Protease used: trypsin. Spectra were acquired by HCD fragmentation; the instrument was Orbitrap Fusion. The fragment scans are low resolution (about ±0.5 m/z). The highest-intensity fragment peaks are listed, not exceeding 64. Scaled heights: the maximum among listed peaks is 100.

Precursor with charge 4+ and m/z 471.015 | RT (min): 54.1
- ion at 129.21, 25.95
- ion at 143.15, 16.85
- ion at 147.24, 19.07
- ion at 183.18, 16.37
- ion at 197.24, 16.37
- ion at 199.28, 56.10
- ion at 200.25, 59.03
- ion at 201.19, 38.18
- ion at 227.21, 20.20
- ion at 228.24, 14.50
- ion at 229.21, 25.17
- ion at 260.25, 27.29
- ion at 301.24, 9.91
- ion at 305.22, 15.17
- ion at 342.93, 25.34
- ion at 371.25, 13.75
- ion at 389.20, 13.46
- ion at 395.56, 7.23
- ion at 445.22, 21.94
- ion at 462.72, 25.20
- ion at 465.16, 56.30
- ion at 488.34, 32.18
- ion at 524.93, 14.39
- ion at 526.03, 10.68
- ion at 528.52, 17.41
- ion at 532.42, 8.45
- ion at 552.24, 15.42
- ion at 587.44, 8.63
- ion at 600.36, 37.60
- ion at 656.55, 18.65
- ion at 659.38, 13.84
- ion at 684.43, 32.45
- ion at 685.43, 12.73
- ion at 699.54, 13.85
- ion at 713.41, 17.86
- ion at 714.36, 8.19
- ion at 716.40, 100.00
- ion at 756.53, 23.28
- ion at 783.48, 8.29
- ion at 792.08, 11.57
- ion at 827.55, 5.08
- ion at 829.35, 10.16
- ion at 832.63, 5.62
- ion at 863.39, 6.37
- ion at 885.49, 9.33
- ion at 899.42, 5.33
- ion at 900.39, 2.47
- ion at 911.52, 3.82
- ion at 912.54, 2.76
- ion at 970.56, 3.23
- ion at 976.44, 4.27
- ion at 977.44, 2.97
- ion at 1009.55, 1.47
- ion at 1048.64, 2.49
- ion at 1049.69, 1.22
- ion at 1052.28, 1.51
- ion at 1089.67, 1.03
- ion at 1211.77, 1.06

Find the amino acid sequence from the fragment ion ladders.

The precursor sits at m/z 471.015 with charge 4+, so the neutral mass is 1880.031 Da.

Series: y; read from: C-terminus; start: water plus a proton (19.018):
y1 147.24: +128.22 = K/Q
y2 260.25: +113.01 = L/I
y3 389.20: +128.95 = E
y4 488.34: +99.14 = V
y5 587.44: +99.10 = V
y6 684.43: +96.99 = P
y7 783.48: +99.05 = V
y8 911.52: +128.04 = K/Q
y9 1048.64: +137.12 = H
y10 1211.77: +163.13 = Y
Difference between MH+ and the last y ion: 669.27 = an unread stretch

Sequence with mass gaps: [669.27 Da]YH(K/Q)VPVVEL(K/Q). Each L may be isoleucine.

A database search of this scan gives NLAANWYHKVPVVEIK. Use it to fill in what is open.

- NLAANW: calculated 669.323, observed 669.27
Its calculated mass is 1880.031 Da, and the precursor gives 1880.031.

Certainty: 99%
Explained peaks: 129.21 y1-H2O, 147.24 y1, 200.25 a2, 260.25 y2, 342.93 y6^2, 371.25 y3-H2O, 389.20 y3, 488.34 y4, 524.93 y9^2, 528.52 y13^3, 552.24 y14^3, 587.44 y5, 684.43 y6, 685.43 y6+i, 699.54 y11^2, 756.53 y12^2, 783.48 y7, 792.08 y13^2, 827.55 y14^2, 911.52 y8, 912.54 y8+i, 970.56 b8, 1048.64 y9, 1049.69 y9+i, 1211.77 y10